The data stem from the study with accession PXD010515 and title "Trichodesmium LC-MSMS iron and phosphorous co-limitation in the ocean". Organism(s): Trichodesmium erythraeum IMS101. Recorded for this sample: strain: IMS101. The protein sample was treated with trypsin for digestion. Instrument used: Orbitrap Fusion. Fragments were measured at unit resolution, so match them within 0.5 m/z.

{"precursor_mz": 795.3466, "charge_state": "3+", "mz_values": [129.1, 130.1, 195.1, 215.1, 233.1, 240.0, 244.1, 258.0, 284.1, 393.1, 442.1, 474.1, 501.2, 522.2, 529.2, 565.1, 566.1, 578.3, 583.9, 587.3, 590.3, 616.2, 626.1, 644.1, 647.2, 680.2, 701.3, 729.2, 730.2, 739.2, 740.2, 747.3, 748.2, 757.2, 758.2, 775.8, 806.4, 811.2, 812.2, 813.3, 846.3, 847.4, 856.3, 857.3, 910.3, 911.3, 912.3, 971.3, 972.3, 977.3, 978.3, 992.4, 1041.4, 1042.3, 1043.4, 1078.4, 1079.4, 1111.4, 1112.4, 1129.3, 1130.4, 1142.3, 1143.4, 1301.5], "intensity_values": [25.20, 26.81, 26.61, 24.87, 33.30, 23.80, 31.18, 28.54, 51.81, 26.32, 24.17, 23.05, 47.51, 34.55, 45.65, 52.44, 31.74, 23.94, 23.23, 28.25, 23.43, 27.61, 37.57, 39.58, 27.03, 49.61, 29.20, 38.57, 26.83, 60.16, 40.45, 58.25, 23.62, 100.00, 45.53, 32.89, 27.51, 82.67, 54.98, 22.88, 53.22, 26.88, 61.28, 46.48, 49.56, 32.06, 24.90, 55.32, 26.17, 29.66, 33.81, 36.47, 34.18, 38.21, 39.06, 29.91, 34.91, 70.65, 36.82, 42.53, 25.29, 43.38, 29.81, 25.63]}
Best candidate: GHDC[+57.0215]SSIVDASLTMVMDGDM[+15.9949]VK, very strong, 98%
PTMs: carbamidomethylation on C4 and oxidation on M20; Chemical formula: C95H158N26O37S4; Precursor error: +0.7 ppm; Intensity explained: 44%; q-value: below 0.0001; Source protein: Glyceraldehyde-3-phosphate dehydrogenase (Tery_4030, Q10XH6); Position in protein: 290-311; Protein's organism: Trichodesmium erythraeum; Precursor neutral mass: 2383.018 Da; Stretches of unproven order: G1-H2, D3-S6, G18-D19, M20-K22
Peak identities: y3 393.1; y5 565.1; y6 680.2; y7 811.2; y8 910.3; y9 1041.4; y10 1142.3; b2 195.1; b6 644.1; b7 757.2; b8 856.3; b9 971.3; b10 1042.3; b10^2+ 522.2; b11 1129.3; b6-H2O 626.1; b7-H2O 739.2; b7 M+1 758.2; y7 M+1 812.2; y8 M+1 911.3; b9 M+1 972.3; b11 M+1 1130.4; y10 M+1 1143.4